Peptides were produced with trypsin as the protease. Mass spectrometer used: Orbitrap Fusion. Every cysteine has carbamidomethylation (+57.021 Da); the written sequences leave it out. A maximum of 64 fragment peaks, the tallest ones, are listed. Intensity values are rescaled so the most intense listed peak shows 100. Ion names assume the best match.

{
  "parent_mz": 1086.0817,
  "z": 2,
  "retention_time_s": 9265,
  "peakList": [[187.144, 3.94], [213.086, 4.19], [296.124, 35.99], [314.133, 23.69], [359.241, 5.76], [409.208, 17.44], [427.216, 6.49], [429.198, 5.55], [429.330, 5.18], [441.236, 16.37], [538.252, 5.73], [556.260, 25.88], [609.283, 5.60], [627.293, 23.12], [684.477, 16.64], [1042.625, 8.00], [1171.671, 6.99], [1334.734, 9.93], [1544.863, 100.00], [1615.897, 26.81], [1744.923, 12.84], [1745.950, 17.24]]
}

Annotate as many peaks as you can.
b2 at 213.086, b3-H2O at 296.124, b3 at 314.133, y3 at 359.241, b4-H2O at 409.208, b4 at 427.216, PTLE internal at 441.236, b5-H2O at 538.252, b5 at 556.260, b6-H2O at 609.283, b6 at 627.293, y6 at 684.477, y10 at 1042.625, y11 at 1171.671, y12 at 1334.734, y14 at 1544.863, y15 at 1615.897, y16 at 1744.923

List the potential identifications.
* DPTLEAPLYEAATDLLVALR	99%